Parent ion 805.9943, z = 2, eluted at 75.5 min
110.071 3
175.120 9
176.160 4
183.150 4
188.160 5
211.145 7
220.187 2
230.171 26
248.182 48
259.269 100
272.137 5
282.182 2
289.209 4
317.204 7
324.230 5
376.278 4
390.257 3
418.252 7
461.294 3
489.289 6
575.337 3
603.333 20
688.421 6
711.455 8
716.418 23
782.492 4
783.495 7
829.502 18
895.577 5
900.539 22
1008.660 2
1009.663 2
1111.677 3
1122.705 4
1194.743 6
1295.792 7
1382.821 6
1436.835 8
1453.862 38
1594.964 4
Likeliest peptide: (tmt)-STANLLAPIIVNR
Confidence in the match: confident, 99%
Molecular formula: C69[13C]4H128N19[15N]O20 | Matched intensity: 43% | Protein: Flagellar assembly factor FliW (fliW, P96503) | Position in protein: 105-117 | Taxon: Bacillus subtilis | Measured neutral mass: 1609.974 Da
Fragment assignments: y1 175.120, intact tag 230.171, y2-NH3 272.137, LAP internal 282.182, a1 289.209, b1 317.204, PII internal 324.230, a2 390.257, b2 418.252, a3 461.294, b3 489.289, a4 575.337, b4 603.333, a5 688.421, y6 711.455, b5 716.418, y7 782.492, b6 829.502, y8 895.577, b7 900.539, y9 1008.660, y9 M+1 1009.663, y10 1122.705

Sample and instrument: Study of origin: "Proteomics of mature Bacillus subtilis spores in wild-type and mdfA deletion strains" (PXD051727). Sample from Bacillus subtilis PY79. Experimental condition: strain: PY79; material: mature spores; extract: high pH reversed-phase peptide fraction; fraction: 8. The protease here was trypsin. Spectra were acquired on Orbitrap Fusion.